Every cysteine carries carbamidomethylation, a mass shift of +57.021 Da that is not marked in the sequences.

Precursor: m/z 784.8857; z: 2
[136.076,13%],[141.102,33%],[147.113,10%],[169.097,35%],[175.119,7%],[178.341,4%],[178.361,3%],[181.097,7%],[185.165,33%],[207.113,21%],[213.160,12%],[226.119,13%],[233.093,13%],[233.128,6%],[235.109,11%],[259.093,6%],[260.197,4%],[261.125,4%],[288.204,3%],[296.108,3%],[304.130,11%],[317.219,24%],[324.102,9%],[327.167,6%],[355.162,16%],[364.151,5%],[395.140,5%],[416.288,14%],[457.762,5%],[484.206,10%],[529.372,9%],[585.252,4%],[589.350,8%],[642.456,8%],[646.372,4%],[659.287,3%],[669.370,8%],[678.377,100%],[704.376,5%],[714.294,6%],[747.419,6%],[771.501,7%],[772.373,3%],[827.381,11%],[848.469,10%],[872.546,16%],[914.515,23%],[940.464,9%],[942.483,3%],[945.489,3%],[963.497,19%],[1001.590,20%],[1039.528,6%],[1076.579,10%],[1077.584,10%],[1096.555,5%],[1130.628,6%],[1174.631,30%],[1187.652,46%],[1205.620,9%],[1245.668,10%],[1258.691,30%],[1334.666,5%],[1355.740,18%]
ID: YCAPYPIDMAIVR
ID confidence: 99%
Elemental formula: C71H109N17O19S2
Monoisotopic mass: 1567.7527 Da
Precursor mass error: +2.6 ppm
Bonds covered: 7 of 12
Neutral mass: 1567.757 Da
Residues whose order the peaks leave open: Y1-C2, P6-I7, M9-V12
Annotated peaks: 175.119 -> y1; 589.350 -> y5; 704.376 -> y6; 914.515 -> y8; 457.762 -> y8^2; 1077.584 -> y9; 1174.631 -> y10; 1245.668 -> y11; 324.102 -> b2; 395.140 -> b3; 296.108 -> a2; 136.076 -> immonium Y
Another precursor seems to contribute: LVPAGEETELLVGLK [z=2] - 147.113 -> y1; 213.160 -> b2; 260.197 -> y2; 317.219 -> y3; 416.288 -> y4; 529.372 -> y5; 642.456 -> y6; 771.501 -> y7; 872.546 -> y8; 1001.590 -> y9; 1039.528 -> b10; 1130.628 -> y10; 1187.652 -> y11; 1258.691 -> y12; 1355.740 -> y13

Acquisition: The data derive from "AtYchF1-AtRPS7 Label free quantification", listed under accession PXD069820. Biological source: Arabidopsis thaliana. Experimental condition: material: whole seedlings; time: 11 days old. Digestion of the proteins employed trypsin. Acquisition: HCD on Orbitrap Fusion Lumos.